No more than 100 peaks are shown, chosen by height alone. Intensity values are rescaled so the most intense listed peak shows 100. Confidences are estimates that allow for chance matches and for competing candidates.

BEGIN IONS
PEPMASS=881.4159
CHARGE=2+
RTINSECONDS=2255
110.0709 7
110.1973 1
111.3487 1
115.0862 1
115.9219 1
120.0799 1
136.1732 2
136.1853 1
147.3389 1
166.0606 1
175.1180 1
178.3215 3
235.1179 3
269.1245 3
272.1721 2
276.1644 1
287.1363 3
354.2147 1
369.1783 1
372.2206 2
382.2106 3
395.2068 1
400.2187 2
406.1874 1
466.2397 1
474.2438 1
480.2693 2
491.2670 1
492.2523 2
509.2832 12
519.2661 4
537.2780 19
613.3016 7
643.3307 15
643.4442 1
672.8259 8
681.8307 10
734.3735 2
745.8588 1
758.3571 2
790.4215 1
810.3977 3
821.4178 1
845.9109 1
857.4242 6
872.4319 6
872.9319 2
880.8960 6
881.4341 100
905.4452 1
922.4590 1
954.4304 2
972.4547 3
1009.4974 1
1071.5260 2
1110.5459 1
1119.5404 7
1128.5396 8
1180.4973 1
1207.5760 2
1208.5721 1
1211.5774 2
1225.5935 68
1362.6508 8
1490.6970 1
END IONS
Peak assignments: 120.0799 (immonium F) | 175.1180 (y1) | 276.1644 (y2) | 734.3735 (y6) | 821.4178 (y7) | 905.4452 (y8-17) | 922.4590 (y8) | 1009.4974 (y9) | 1110.5459 (y10) | 1211.5774 (y11)
Best hit: SSFTQTTSTSPPTYTR
P(correct): 0.90
Mods: none; Formula: C75H116N20O29; Mass error: -2.5 ppm; Organism: Rhodotorula toruloides; Precursor neutral mass: 1760.817 Da
Further peaks fit a co-eluting peptide: AAGSIHPGVDVDYHAPR/2 at m/z 881.44, with 272.1721 (y2) | 287.1363 (b4) | 400.2187 (b5) | 480.2693 (y4) | 537.2780 (b6) | 643.3307 (y5) | 758.3571 (y6) | 790.4215 (b9) | 857.4242 (y7) | 972.4547 (y8) | 1119.5404 (b12) | 1128.5396 (y10) | 1225.5935 (y11) | 1362.6508 (y12) | 1490.6970 (b15)

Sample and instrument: Organisms in this study: Yarrowia lipolytica and Rhodotorula toruloides. Sample conditions: strain: IFO0880; material: cells; method: label-free data-dependent acquisition, Orbitrap Fusion Lumos. Protein cleavage by trypsin. Fragmented using HCD.